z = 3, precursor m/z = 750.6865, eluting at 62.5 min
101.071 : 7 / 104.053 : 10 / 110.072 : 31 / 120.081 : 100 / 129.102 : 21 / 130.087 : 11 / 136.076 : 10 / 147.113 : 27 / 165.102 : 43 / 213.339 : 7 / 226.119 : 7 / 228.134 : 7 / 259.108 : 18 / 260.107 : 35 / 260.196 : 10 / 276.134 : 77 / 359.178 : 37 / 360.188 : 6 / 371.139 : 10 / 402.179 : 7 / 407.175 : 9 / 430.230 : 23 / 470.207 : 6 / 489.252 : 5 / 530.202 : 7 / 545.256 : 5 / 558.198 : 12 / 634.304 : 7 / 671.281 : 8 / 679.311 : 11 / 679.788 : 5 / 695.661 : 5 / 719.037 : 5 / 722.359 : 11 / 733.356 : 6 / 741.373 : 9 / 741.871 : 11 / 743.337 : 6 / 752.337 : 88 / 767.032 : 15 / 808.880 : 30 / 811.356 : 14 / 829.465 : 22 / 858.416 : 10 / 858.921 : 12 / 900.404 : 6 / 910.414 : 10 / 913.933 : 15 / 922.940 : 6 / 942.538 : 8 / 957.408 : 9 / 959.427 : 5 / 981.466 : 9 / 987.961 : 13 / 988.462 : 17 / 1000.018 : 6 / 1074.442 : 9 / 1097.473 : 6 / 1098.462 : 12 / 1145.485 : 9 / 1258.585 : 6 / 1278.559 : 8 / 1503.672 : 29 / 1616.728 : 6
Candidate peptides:
1. FQMQVLPQCGHAVHEDAPDK, 99%
Calculated mass: 2249.0358 Da | Explained intensity: 67% | Bond coverage: 11 of 19 | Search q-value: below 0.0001 | Observed mass: 2249.038 Da
Matched peaks: y1 at 147.113; y4 at 430.230; y5 at 545.256; y7 at 811.356; y9 at 981.466; y12 at 1278.559; y14 at 1503.672; y14++ at 752.337; y15++ at 808.880; y16++ at 858.416; y18++ at 987.961; b2 at 276.134; b3 at 407.175; b5 at 634.304; y1-H2O at 129.102; y1-NH3 at 130.087; y14-H2O++ at 743.337; y17-NH3++ at 913.933; b2-NH3 at 259.108; internal PQ at 226.119; internal QV at 228.134; internal QM at 260.107; internal MQV at 359.178; immonium Q at 101.071; immonium M at 104.053; immonium H at 110.072; immonium F at 120.081; y16++ iso1 at 858.921; y18++ iso1 at 988.462

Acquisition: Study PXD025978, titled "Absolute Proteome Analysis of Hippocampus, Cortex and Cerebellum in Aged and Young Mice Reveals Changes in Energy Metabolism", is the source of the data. Sample species: Mus musculus. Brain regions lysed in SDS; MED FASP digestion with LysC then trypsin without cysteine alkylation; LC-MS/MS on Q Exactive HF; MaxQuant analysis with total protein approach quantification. Experimental condition: strain: C57BL/10J; extract: SDS lysate, MED FASP LysC and trypsin digest. The peptides come from proteins digested with trypsin. The instrument in this experiment was Q Exactive HF; ions were fragmented by HCD.